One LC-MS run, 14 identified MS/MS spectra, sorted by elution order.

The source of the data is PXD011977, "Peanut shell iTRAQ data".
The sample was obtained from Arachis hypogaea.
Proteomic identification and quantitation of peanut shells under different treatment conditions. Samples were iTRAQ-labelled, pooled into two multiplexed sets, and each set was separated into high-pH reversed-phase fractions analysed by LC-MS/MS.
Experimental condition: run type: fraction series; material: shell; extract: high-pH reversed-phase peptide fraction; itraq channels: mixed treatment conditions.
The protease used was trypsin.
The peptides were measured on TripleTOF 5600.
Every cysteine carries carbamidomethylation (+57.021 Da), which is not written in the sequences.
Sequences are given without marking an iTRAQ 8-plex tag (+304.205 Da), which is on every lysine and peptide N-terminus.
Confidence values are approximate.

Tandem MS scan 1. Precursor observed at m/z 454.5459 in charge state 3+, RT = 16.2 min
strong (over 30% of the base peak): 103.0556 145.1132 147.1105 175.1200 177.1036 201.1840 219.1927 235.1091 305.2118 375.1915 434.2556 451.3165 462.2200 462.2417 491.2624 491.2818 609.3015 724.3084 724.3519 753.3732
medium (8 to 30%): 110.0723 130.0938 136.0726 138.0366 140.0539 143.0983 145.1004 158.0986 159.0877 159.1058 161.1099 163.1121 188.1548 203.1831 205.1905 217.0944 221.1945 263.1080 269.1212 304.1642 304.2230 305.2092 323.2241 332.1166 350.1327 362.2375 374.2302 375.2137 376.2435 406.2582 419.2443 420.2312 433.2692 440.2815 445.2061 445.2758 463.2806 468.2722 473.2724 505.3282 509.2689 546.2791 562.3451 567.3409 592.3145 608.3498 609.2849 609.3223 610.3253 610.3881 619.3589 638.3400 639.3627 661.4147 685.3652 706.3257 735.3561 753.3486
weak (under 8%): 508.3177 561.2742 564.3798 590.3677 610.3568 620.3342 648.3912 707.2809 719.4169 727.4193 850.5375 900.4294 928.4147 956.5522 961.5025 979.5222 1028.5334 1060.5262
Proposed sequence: EGFDFSAER
Posterior probability: 99%
Precursor mass error: -29.9 ppm | Bonds covered: 8 of 8
Ion assignments: y1 (175.1200) | y2 (304.1642) | whole tag (305.2118) | internal DFS (350.1327) | y3 (375.1915) | a1 (406.2582) | b1 (434.2556) | y4-NH3 (445.2061) | a2 (463.2806) | b2-H2O (473.2724) | b2 (491.2818) | y5 (609.3015) | a3 (610.3568) | b3-H2O (620.3342) | b3 (638.3400) | y6-H2O (706.3257) | b4-H2O (735.3561) | b4 (753.3732) | b5 (900.4294) | y8 (928.4147)

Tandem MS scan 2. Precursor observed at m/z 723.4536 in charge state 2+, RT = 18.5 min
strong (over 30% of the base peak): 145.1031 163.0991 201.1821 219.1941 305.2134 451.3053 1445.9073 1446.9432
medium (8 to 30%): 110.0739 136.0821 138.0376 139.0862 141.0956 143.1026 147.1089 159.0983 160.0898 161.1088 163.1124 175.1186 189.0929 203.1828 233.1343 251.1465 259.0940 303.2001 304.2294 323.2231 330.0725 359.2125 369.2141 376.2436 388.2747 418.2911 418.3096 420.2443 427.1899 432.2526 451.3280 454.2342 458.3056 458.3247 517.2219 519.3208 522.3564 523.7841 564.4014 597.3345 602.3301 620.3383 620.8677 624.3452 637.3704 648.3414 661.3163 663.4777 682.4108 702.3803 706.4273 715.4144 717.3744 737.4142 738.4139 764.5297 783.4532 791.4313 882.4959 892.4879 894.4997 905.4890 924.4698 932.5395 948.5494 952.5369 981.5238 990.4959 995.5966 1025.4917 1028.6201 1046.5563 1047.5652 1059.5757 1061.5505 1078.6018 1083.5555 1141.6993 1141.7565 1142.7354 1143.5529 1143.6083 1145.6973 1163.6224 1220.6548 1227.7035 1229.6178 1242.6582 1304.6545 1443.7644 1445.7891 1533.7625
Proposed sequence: ITYTVIK
Posterior probability: 90%
Precursor mass error: -13.0 ppm | Bonds covered: 5 of 6 | Source protein: V-type proton ATPase catalytic subunit A (Ahy_A04g021649, A0A445DLJ6)
Ion assignments: whole tag (305.2134) | b1 (418.2911) | y2 (564.4014) | y3 (663.4777) | b3 (682.4108) | y4 (764.5297) | b4 (783.4532) | b6 (995.5966) | y6 (1028.6201) | parent (1445.9073)

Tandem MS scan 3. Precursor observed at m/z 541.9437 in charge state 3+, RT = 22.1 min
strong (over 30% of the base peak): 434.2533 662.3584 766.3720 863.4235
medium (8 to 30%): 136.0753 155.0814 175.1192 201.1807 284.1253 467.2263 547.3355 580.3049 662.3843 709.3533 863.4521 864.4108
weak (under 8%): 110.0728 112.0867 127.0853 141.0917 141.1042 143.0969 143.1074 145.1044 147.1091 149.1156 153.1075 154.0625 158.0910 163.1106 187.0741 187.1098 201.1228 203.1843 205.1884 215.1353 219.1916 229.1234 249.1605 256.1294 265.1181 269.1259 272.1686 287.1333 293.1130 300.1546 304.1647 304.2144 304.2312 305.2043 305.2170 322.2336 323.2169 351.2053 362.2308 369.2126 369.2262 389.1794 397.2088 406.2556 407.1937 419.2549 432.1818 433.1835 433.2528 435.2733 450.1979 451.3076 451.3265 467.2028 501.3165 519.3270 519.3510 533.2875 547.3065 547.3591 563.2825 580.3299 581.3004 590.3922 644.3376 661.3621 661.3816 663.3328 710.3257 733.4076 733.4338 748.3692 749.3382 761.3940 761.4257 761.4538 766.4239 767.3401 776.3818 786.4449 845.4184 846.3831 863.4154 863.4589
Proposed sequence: ELDVPGEIYER
Posterior probability: 99%
Precursor mass error: -22.5 ppm | Bonds covered: 10 of 10
Ion assignments: immonium R-NH3 (112.0867) | internal PG-CO (127.0853) | immonium Y (136.0753) | internal PG (155.0814) | y1-NH3 (158.0910) | y1 (175.1192) | internal YE-CO (265.1181) | internal PGE (284.1253) | y2-NH3 (287.1333) | internal YE (293.1130) | internal GEI (300.1546) | y2 (304.1647) | internal PGEI (397.2088) | a1 (406.2556) | b1 (434.2533) | y3-NH3 (450.1979) | y3 (467.2263) | a2 (519.3510) | b2 (547.3355) | y4-NH3 (563.2825) | y4 (580.3049) | b3 (662.3584) | y5 (709.3533) | a4 (733.4338) | y6-H2O (748.3692) | y6-NH3 (749.3382) | b4 (761.4257) | y6 (766.3720) | y7-H2O (845.4184) | y7-NH3 (846.3831) | y7 (863.4235)

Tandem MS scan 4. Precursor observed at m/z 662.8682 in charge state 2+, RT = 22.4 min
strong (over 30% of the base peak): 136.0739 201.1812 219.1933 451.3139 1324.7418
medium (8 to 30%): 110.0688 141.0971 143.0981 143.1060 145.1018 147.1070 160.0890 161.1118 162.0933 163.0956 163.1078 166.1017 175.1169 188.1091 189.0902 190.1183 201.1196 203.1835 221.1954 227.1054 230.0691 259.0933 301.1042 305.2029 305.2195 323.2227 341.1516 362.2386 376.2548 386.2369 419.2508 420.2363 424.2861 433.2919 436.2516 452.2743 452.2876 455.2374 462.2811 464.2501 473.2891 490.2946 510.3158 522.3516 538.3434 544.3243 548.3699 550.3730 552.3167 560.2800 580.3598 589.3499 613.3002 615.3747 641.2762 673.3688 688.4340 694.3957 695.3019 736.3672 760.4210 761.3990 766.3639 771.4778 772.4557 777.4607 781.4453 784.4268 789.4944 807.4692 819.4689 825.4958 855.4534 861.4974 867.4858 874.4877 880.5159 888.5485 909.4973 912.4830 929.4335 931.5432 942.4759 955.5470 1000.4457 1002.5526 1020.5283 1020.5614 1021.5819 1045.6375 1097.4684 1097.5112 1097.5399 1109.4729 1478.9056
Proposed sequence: FLSEAGIQR
Posterior probability: 90%
Precursor mass error: -17.7 ppm | Bonds covered: 6 of 8
Ion assignments: y1 (175.1169) | a1 (424.2861) | b1 (452.2876) | y4 (473.2891) | y5 (544.3243) | y6 (673.3688) | b4 (781.4453) | y8-H2O (855.4534) | b6 (909.4973)

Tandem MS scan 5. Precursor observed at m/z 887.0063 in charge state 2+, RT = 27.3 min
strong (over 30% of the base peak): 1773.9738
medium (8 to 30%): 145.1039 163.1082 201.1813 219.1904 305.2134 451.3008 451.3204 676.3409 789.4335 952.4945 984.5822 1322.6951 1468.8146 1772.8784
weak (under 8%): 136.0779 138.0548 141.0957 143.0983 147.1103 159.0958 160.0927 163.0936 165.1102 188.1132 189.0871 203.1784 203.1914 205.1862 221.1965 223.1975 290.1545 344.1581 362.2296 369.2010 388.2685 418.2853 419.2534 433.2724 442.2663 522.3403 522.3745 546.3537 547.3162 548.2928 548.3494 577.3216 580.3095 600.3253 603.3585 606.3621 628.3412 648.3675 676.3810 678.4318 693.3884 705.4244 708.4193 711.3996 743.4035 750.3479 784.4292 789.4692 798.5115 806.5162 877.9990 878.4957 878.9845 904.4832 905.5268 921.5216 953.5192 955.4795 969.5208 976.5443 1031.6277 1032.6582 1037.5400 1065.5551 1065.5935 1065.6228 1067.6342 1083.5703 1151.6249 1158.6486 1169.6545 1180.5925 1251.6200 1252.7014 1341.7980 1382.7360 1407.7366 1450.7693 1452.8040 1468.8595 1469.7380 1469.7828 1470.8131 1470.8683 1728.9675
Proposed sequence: GGEGAIYLWAK
Posterior probability: 90%
Precursor mass error: -5.7 ppm | Bonds covered: 8 of 10
Ion assignments: immonium Y (136.0779) | b1 (362.2296) | b2 (419.2534) | y1 (451.3204) | b3 (548.2928) | b5 (676.3409) | y3 (708.4193) | b6 (789.4335) | parent-H2O++ (877.9990) | parent-NH3++ (878.4957) | b7 (952.4945) | y5 (984.5822) | b8 (1065.5935) | b10 (1322.6951)

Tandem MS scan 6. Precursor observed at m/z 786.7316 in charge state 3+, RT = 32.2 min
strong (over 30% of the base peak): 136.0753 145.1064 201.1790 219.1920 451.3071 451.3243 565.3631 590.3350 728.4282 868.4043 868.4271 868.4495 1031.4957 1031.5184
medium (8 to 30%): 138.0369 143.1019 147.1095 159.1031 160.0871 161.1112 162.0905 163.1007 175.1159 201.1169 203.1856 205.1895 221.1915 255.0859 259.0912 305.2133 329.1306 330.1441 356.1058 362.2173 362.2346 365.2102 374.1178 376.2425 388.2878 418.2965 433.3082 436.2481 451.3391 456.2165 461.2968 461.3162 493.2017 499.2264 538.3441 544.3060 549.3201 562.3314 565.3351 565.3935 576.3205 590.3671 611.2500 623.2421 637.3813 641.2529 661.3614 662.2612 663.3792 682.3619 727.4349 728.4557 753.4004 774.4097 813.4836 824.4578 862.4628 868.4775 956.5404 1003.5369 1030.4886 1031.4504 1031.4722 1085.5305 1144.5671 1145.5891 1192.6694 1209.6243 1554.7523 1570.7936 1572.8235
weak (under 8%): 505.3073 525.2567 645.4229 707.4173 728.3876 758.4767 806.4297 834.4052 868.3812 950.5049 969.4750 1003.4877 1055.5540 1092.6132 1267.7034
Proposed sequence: GVEYDYIEEDIYNK
Posterior probability: 99%
Precursor mass error: -6.7 ppm | Bonds covered: 11 of 13 | Source protein: glutathione transferase (Ahy_B10g106563, A0A444XBF2)
Ion assignments: immonium Y (136.0753) | whole tag (305.2133) | internal EED-H2O (356.1058) | b1 (362.2346) | internal EED (374.1178) | a2 (433.3082) | y1 (451.3243) | b2 (461.2968) | y2 (565.3631) | b3 (590.3350) | y3 (728.4282) | b4 (753.4004) | b5 (868.4271) | y5 (956.5404) | b6 (1031.4957) | b7 (1144.5671)

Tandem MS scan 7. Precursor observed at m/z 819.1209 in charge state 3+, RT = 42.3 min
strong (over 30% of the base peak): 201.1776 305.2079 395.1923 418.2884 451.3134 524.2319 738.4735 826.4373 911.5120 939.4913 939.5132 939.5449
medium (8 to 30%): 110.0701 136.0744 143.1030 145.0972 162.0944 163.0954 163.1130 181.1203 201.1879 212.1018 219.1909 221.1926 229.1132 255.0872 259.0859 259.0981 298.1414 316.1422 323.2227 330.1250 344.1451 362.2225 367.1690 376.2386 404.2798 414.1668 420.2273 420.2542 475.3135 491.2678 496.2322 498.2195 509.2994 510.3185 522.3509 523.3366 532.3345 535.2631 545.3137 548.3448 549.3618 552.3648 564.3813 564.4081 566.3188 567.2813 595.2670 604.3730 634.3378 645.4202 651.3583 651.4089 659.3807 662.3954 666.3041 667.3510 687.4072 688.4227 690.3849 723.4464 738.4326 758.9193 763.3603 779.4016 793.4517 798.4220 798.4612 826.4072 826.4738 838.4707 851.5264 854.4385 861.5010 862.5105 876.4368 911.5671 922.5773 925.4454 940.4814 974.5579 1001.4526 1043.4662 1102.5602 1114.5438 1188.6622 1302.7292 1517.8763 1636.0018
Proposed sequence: GFGPYLPPAEEAAISSLK
Posterior probability: 90%
Precursor mass error: -8.6 ppm | Bonds covered: 9 of 17
Ion assignments: immonium Y (136.0744) | whole tag (305.2079) | y1 (451.3134) | b2 (509.2994) | y2 (564.4081) | b3 (566.3188) | y4 (738.4735) | y12++ (758.9193) | b5 (826.4373) | y5 (851.5264) | y6 (922.5773) | b6 (939.5132)

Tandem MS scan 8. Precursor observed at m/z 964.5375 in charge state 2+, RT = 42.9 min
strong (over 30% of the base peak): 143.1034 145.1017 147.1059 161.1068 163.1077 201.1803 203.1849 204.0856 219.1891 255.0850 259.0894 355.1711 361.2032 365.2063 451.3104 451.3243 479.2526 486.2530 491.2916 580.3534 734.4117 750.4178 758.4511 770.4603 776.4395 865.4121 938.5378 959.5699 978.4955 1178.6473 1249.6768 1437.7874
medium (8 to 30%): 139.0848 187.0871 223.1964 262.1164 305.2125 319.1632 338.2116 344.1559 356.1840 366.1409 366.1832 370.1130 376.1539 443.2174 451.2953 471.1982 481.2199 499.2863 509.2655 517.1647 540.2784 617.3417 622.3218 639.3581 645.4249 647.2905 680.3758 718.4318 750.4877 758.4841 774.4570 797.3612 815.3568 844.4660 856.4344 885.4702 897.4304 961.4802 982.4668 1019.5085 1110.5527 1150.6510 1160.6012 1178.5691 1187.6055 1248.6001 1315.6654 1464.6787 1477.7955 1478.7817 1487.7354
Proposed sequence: WMQDLTVAVEK
Posterior probability: 99%
Precursor mass error: -4.9 ppm | Bonds covered: 7 of 10 | Source protein: Protein SIEVE ELEMENT OCCLUSION B (Ahy_A02g005455, A0A445E770)
Ion assignments: whole tag (305.2125) | y1 (451.3243) | b1 (491.2916) | y2 (580.3534) | b2 (622.3218) | b4 (865.4121) | b5-NH3 (961.4802) | b5 (978.4955) | b7-H2O (1160.6012) | b8 (1249.6768) | y10 (1437.7874) | b10 (1477.7955)

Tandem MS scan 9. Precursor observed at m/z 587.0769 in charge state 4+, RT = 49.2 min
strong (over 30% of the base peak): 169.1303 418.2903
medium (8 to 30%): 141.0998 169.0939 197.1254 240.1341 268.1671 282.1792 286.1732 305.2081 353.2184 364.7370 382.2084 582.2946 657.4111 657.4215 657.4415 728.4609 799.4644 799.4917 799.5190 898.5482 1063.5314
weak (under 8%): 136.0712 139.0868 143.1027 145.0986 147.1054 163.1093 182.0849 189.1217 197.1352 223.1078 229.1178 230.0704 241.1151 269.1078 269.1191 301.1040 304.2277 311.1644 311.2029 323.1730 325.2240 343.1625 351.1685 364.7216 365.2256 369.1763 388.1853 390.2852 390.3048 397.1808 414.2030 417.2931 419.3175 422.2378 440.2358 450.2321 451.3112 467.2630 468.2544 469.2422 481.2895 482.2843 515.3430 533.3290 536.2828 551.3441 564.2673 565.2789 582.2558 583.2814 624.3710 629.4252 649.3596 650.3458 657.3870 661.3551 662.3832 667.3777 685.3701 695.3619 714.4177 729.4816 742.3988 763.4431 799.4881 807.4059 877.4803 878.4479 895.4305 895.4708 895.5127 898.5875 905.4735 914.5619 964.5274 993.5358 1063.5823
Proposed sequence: IPAAAAVPALANDIEAPAVPVA
Posterior probability: 90%
Precursor mass error: -22.3 ppm | Bonds covered: 9 of 21 | Source protein: KH type-2 domain-containing protein (Ahy_Scaffold9g108587, A0A444WMU3)
Ion assignments: y2 (189.1217) | internal PAA (240.1341) | internal PAL (282.1792) | y3 (286.1732) | whole tag (305.2081) | internal PALA (353.2184) | internal EAPA (369.1763) | internal PAAAA (382.2084) | a1 (390.3048) | b1 (418.2903) | b2 (515.3430) | y7 (624.3710) | a4 (629.4252) | b4 (657.4215) | b5 (728.4609) | b6 (799.4917) | b7 (898.5482)

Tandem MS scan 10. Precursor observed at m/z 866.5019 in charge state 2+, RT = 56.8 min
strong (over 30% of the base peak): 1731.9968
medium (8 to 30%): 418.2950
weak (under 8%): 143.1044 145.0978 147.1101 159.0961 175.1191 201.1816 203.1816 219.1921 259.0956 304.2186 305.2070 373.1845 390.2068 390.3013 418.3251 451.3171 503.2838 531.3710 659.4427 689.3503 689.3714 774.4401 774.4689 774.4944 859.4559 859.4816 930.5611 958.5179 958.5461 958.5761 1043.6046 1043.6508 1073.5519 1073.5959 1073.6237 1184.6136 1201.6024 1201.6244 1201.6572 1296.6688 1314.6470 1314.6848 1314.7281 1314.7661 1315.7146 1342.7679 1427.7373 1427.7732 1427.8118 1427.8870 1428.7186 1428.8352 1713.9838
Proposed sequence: LLQDVGLWISQR
Posterior probability: 99%
Precursor mass error: -5.4 ppm | Bonds covered: 10 of 11 | Source protein: ATP-dependent 6-phosphofructokinase (PFK, A0A445BU22)
Ion assignments: y1 (175.1191) | y3-NH3 (373.1845) | y3 (390.2068) | a1 (390.3013) | b1 (418.2950) | y4 (503.2838) | b2 (531.3710) | b3 (659.4427) | y5 (689.3714) | b4 (774.4689) | y7 (859.4816) | b6 (930.5611) | y8 (958.5461) | b7 (1043.6508) | y10-NH3 (1184.6136) | y10 (1201.6244) | y11 (1314.7281) | parent (1731.9968)

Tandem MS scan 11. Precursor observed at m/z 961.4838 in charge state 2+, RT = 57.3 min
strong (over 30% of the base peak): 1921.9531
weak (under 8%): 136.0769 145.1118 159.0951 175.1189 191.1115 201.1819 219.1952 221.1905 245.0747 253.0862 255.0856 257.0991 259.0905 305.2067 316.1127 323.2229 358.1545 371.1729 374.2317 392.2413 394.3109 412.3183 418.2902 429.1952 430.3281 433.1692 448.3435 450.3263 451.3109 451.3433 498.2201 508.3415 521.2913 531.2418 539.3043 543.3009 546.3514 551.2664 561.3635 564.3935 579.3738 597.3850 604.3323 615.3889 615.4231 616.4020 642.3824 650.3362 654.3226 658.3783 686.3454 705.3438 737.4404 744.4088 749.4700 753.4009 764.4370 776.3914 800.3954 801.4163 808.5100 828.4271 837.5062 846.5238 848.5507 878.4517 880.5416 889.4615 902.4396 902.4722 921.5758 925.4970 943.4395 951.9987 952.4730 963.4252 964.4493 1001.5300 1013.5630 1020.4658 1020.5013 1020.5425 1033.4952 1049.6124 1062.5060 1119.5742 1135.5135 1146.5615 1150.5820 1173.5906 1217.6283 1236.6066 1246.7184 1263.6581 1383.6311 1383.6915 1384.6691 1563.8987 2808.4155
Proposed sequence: SFFTDMLATLSNDR
Posterior probability: 90%
Precursor mass error: -1.4 ppm | Bonds covered: 9 of 13 | Source protein: Beta-glucosidase (Ahy_B08g091286, A0A444Y206)
Ion assignments: y1 (175.1189) | b1 (392.2413) | b2-H2O (521.2913) | b2 (539.3043) | a3 (658.3783) | y6 (705.3438) | y7 (776.3914) | y8 (889.4615) | b5 (902.4722) | parent-H2O++ (952.4730) | y9 (1020.5013) | b6 (1033.4952) | y10 (1135.5135) | b7 (1146.5615) | b8 (1217.6283) | y11 (1236.6066) | y12 (1383.6311) | parent (1921.9531)

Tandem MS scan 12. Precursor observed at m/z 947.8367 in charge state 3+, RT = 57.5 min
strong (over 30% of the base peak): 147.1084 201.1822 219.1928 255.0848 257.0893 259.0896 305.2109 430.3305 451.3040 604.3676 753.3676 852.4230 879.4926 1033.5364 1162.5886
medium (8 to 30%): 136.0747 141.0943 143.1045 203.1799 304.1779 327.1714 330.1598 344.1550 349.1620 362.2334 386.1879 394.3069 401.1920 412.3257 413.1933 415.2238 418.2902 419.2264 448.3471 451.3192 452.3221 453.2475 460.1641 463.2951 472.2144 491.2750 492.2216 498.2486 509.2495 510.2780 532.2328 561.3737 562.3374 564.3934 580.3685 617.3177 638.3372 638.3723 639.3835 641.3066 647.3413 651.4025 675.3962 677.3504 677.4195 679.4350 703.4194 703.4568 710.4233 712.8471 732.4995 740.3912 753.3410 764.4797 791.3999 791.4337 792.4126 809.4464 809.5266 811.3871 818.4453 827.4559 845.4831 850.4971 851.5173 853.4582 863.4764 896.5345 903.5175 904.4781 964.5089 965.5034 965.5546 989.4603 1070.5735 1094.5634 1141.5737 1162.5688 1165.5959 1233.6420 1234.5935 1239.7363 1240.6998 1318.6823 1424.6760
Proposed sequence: SGLDNLEEALLLQAEMMDLK
Posterior probability: 90%
Precursor mass error: -8.5 ppm | Bonds covered: 9 of 19
Ion assignments: whole tag (305.2109) | y1 (451.3192) | y2 (564.3934) | y3 (679.4350) | b5 (791.4337) | b7 (1033.5364) | y6 (1070.5735) | y7 (1141.5737) | b8 (1162.5886) | b9 (1233.6420)

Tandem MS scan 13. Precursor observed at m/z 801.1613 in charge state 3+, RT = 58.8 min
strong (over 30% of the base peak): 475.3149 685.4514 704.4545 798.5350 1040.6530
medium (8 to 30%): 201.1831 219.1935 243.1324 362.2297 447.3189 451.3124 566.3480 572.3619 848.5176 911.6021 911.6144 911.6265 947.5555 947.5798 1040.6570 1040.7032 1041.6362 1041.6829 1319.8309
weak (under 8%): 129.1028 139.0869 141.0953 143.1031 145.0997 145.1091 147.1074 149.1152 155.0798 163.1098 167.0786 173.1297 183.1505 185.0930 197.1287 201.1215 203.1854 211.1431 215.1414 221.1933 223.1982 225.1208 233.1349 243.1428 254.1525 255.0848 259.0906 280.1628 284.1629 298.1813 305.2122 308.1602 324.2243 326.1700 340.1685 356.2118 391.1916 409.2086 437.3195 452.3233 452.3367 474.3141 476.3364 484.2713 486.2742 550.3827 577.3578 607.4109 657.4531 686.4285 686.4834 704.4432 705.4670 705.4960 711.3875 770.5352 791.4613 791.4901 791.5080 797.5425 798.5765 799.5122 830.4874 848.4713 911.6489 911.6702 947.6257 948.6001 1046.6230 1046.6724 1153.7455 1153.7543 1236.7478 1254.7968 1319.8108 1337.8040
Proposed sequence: GIPLLIELTTVVGSPGVK
Posterior probability: 99%
Precursor mass error: -8.2 ppm | Bonds covered: 16 of 17
Ion assignments: internal PG (155.0798) | internal SP (185.0930) | internal TV (201.1215) | internal IP (211.1431) | internal IE-H2O (225.1208) | internal IE (243.1324) | whole tag (305.2122) | internal IPL (324.2243) | b1 (362.2297) | a2 (447.3189) | y1 (451.3124) | b2 (475.3149) | y2 (550.3827) | internal PLLIE (566.3480) | b3 (572.3619) | y3 (607.4109) | a4 (657.4531) | b4 (685.4514) | y4 (704.4545) | a5 (770.5352) | y5 (791.4901) | b5 (798.5350) | y6-H2O (830.4874) | y6 (848.5176) | b6 (911.6265) | y7 (947.5798) | b7 (1040.6570) | b8 (1153.7455) | b9 (1254.7968) | b10-H2O (1337.8040)

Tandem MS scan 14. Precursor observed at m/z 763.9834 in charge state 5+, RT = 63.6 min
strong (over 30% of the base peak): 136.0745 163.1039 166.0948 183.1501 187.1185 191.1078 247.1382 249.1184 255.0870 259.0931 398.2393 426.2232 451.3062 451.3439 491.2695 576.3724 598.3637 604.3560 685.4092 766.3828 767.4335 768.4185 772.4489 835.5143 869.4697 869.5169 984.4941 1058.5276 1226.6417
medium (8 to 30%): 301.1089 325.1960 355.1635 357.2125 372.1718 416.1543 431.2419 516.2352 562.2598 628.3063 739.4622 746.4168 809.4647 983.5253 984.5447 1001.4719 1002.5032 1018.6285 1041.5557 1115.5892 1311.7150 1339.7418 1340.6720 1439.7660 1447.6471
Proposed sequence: EGLYFSGPALVFEGEESMIAAISEDPSSFK
Posterior probability: 90%
Precursor mass error: -8.0 ppm | Bonds covered: 10 of 29
Ion assignments: immonium Y (136.0745) | b2 (491.2695) | a3 (576.3724) | b3 (604.3560) | y3 (685.4092) | b4 (767.4335) | y4 (772.4489) | y5 (869.5169) | b6-H2O (983.5253) | y6 (984.5447) | b7 (1058.5276) | b9 (1226.6417) | b10 (1339.7418)